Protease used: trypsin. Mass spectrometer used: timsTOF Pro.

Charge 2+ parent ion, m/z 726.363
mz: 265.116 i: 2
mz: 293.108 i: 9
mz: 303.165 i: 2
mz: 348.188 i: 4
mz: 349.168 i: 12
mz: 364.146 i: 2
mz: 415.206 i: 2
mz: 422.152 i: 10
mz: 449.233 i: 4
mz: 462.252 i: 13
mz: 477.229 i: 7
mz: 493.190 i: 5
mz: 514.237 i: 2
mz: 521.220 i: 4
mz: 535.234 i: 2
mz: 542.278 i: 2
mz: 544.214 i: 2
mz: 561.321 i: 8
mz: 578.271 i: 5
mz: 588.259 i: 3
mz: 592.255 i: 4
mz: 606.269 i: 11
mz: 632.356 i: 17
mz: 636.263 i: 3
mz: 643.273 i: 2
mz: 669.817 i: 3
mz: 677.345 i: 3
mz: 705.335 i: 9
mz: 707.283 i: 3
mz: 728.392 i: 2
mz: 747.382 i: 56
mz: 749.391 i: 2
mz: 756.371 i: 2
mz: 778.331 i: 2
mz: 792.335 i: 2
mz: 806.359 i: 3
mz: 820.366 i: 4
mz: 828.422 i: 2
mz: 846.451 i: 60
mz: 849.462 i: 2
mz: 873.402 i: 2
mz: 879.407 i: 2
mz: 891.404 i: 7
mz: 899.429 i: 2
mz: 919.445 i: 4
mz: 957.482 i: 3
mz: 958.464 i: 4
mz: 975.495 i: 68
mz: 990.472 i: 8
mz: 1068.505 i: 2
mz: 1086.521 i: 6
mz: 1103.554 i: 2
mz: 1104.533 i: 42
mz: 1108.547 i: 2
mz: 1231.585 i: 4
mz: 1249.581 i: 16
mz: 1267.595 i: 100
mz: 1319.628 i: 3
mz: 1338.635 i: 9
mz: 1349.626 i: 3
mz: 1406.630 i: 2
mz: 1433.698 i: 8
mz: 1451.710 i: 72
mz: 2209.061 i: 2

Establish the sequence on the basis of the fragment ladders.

At charge 2+, a precursor m/z of 726.363 gives a neutral mass of 1450.711 Da.

y ladder as read from the C-terminus, with water plus a proton (19.018) as the base:
y ion 349.168: +330.150 = a gap (residues unknown)
y ion 462.252: +113.084 = L/I
y ion 561.321: +99.069 = V
y ion 632.356: +71.035 = A
y ion 747.382: +115.026 = D
y ion 846.451: +99.069 = V
y ion 975.495: +129.044 = E
y ion 1104.533: +129.038 = E
y ion 1267.595: +163.062 = Y
y ion 1338.635: +71.040 = A
From the last y ion to the intact peptide (MH+): 113.08 = L/I

Beginning at a proton (1.007), read the b ions from the N-terminus:
b ion 348.188: +347.181 = a gap (residues unknown)
b ion 477.229: +129.041 = E
b ion 606.269: +129.040 = E
b ion 705.335: +99.066 = V
b ion 820.366: +115.031 = D
b ion 891.404: +71.038 = A
b ion 990.472: +99.068 = V
b ion 1103.554: +113.082 = L/I
Last b ion to whole peptide (MH+, less water): 330.15 = a gap (residues unknown)

These steps get as far as LAYEEVDAVL(330.150 Da), leaving the gaps open. L = Leu or Ile.

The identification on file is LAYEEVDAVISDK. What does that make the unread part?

330.150 = SDK (calculated 330.154)
Its calculated mass is 1450.719 Da, and the precursor gives 1450.711.

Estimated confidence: 99%
What each peak is: 1267.595 is y11 | 1451.710 is precursor | 975.495 is y9 | 846.451 is y8 | 747.382 is y7 | 1104.533 is y10 | 632.356 is y6 | 1249.581 is y11-H2O | 462.252 is y4 | 349.168 is y3 | 606.269 is b5 | 422.152 is YEE internal | 705.335 is b6 | 1338.635 is y12 | 561.321 is y5 | 990.472 is b9 | 477.229 is b4 | 891.404 is b8 | 1086.521 is y10-H2O | 493.190 is AYEE internal | 958.464 is y9-NH3 | 521.220 is YEEV internal | 348.188 is b3 | 449.233 is a4 | 820.366 is b7 | 588.259 is b5-H2O | 677.345 is a6 | 669.817 is y12++ | 957.482 is y9-H2O | 364.146 is AYE internal | 1103.554 is b10 | 873.402 is b8-H2O